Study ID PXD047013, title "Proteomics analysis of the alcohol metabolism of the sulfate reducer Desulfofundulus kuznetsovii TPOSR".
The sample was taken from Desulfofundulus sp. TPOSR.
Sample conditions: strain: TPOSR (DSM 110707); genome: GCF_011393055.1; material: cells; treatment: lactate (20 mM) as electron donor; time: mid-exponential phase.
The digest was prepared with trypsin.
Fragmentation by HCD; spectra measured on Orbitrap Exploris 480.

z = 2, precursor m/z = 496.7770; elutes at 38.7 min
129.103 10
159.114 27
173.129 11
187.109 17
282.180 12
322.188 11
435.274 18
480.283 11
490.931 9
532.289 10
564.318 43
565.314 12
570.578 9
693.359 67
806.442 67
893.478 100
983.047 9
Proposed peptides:
1) VSLEELFR (prob. 99%)
Modifications: none | Chemical formula: C45H73N11O14 | Source protein: D-3-phosphoglycerate dehydrogenase (SAMN02745219_03140, A0A1M6LFM6) | Location: 187-194 | Observed mass: 991.539 Da | Residues whose order the peaks leave open: F7-R8
Interpreted peaks: 159.114 (a2), 187.109 (b2), 282.180 (b3-H2O), 322.188 (y2), 435.274 (y3), 564.318 (y4), 693.359 (y5), 806.442 (y6), 893.478 (y7)